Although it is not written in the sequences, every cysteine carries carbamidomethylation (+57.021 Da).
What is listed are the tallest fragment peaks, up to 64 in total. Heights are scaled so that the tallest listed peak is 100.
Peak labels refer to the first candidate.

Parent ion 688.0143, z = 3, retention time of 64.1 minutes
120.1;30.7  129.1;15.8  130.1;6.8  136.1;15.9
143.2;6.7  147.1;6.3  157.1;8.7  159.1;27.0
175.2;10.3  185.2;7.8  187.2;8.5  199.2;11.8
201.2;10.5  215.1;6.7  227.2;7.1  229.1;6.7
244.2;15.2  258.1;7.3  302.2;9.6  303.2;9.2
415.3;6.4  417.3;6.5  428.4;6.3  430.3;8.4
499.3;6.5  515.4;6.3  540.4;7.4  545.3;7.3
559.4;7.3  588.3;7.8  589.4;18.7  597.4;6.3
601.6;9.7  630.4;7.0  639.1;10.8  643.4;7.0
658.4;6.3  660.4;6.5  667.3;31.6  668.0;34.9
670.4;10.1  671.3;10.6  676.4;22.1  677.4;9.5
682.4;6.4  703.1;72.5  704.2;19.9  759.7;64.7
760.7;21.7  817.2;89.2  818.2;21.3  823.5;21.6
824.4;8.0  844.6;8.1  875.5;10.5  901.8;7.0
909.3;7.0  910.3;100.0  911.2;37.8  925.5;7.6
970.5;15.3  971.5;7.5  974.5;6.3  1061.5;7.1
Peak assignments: [(120.1, "imm F"), (157.1, "y1-H2O"), (159.1, "imm W"), (175.2, "y1"), (244.2, "b3"), (428.4, "y3"), (430.3, "b4"), (499.3, "y4"), (545.3, "b5"), (589.4, "y11 2+"), (639.1, "y12 2+"), (667.3, "y13 2+"), (703.1, "y14 2+"), (759.7, "y15 2+"), (817.2, "y16 2+"), (844.6, "y8"), (910.3, "y17 2+"), (974.5, "y9-NH3"), (1061.5, "y10-NH3")]
ID: SGVWDLAGVVSFGAGCARPR (firm)
Modified residues: only the fixed ones; Formula: C90H140N28O26S; Precursor error: -0.2 ppm; Explained intensity: 51%; Cleavages seen: 11 of 19; Precursor neutral mass: 2061.021 Da

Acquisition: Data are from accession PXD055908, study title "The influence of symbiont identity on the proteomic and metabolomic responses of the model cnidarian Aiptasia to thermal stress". Taxonomy: Exaiptasia diaphana. The protein sample was treated with trypsin for digestion. MS2 spectra: HCD, acquired on Orbitrap Fusion Lumos. Low-resolution MS/MS; allow 0.5 m/z on fragment masses.